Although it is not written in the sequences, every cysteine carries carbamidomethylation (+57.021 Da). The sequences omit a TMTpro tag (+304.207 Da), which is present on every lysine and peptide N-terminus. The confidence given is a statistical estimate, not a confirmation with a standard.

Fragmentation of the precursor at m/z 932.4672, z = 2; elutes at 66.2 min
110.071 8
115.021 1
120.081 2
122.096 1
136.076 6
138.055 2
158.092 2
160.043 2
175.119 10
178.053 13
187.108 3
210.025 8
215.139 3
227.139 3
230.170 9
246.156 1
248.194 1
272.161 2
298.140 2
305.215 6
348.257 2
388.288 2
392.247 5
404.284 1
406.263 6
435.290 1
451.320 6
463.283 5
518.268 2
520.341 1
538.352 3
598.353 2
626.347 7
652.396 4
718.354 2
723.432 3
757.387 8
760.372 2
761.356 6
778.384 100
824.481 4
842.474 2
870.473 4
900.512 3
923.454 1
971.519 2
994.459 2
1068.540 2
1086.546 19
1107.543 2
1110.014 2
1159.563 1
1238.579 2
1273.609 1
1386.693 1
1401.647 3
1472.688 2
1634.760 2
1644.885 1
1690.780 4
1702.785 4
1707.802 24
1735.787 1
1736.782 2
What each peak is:
136.076  Imm-Y
158.092  y1-NH3
175.119  y1
215.139  int(LT)
246.156  y2
305.215  tag ion
392.247  b1
435.290  a2
463.283  b2
518.268  y5
598.353  a3
626.347  b3
757.387  b4
760.372  y7-H2O
761.356  y7-NH3
778.384  y7
842.474  a5
870.473  b5
923.454  prec-H2O²⁺
971.519  b6
994.459  y9
1068.540  b7-H2O
1086.546  b7
1107.543  y10
1238.579  y11
1401.647  y12
1472.688  y13
Assignment: SAYMLTDPYGSQAR (confidence 99%)
Formula: C75[13C]7H127N19[15N]2O26S
Theoretical neutral mass: 1862.9157 Da
Precursor error: +2.2 ppm
Matched intensity: 60%
Neutral mass: 1862.920 Da

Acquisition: Organisms in this study: Acyrthosiphon pisum and Mus musculus. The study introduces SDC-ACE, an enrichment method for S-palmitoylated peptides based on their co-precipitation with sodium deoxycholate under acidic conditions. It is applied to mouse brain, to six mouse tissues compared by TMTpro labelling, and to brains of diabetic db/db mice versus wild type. Carbonate membrane enrichment, NEM blocking of free cysteines, Lys-C/trypsin digestion, TMTpro labelling, SDC acid precipitation, DTT de-palmitoylation and iodoacetamide alkylation, high-pH RP fractionation into 20 fractions; nanoLC C18, Orbitrap Exploris 480, HCD. Recorded for this sample: material: tissue membrane protein fraction (pooled TMT mix of six tissues); tmt channels: kidney, heart, brain, liver, brown adipose tissue, white adipose tissue (2 replicates each), tissue mixture; extract: SDC-ACE enriched de-palmitoylated peptides; method: TMTpro labelling, high pH RP fractionation, Orbitrap Exploris 480, HCD; fraction: high pH fraction 04. The proteins were cleaved with trypsin. For these spectra the fragmentation method was HCD.